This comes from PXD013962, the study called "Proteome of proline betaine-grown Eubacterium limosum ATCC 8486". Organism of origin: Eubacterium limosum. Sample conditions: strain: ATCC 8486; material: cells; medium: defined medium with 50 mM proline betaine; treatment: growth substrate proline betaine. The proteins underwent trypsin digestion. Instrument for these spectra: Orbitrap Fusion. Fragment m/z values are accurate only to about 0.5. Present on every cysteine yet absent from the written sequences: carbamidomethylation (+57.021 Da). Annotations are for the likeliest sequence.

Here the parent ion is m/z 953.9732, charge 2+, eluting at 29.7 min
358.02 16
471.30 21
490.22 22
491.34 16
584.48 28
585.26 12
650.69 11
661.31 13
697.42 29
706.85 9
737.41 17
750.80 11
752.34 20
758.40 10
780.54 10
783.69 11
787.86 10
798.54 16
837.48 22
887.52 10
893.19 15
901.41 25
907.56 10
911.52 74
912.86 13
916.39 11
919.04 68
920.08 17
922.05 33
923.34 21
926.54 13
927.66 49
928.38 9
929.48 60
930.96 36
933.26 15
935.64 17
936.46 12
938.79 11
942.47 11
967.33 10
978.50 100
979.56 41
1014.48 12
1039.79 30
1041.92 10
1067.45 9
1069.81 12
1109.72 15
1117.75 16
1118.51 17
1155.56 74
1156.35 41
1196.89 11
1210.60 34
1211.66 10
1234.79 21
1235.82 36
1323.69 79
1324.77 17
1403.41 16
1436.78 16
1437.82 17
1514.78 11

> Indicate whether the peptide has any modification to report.
Yes, modified as follows: oxidation on M12.

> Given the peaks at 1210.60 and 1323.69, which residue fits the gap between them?
The spacing comes out at 113.09. That corresponds to leucine or isoleucine (L/I), residue mass 113.08.

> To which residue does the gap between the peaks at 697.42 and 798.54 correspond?
A gap of 101.12 fits threonine (T), residue mass 101.05.

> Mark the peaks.
752.34 (y6+), 978.50 (y8+ +PE), 1210.60 (y10+ +TM), 1323.69 (y11+ +L), 1436.78 (y12+ +I), 471.30 (b4+), 584.48 (b5+ +I), 697.42 (b6+ +L), 798.54 (b7+ +T), 929.48 (b8+ +M), 1155.56 (b10+ +PE), 780.54 (b7-H2O+), 911.52 (b8-H2O+), 979.56 (y8+ isotope), 1211.66 (y10+ isotope), 1324.77 (y11+ isotope), 1437.82 (y12+ isotope)

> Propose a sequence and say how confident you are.
1. GYHLILTMPETM(ox)SIER: 0.99

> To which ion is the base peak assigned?
m/z 978.50 is assigned as y8+, that is, the last 8 residues (PETMSIER), charge 1+.

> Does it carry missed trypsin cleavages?
It has none.

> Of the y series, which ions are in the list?
y6, y8, y10, y11 and y12.